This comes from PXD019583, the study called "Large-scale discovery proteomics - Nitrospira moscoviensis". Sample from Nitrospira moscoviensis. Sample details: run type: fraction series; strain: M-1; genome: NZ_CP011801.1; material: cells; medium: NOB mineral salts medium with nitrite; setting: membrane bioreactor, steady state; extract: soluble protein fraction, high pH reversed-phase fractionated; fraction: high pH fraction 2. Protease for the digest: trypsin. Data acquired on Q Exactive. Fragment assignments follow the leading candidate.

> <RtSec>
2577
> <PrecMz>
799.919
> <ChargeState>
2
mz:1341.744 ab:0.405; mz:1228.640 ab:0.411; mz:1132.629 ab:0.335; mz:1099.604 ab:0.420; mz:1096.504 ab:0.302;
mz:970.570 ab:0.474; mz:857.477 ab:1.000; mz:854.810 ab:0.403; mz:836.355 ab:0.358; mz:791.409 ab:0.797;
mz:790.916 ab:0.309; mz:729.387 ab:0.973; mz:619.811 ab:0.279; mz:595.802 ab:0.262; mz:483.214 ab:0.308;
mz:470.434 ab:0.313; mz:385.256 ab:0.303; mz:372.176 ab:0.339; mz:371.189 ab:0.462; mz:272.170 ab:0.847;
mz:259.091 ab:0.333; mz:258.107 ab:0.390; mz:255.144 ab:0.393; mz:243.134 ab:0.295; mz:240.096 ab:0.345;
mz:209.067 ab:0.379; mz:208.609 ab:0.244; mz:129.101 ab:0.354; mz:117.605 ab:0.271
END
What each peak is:
ion	m/z
y2	272.170
y3	385.256
y6	729.387
y7	857.477
y8	970.570
y9	1099.604
y10	1228.640
y11	1341.744
b2	258.107
b3	371.189
y2-NH3	255.144
b2-H2O	240.096
b4-NH3	483.214
precursor-H2O(2+)	790.916
precursor-NH3(2+)	791.409
internal EL	243.134
internal EE	259.091
internal ELE	372.176
Candidate: QELEELKSQEIPR (prob. 99%)
Mods: none; Monoisotopic mass: 1597.8312 Da; Intensity explained: 72%; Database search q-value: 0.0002; Species: Nitrospira moscoviensis; Neutral mass: 1597.823 Da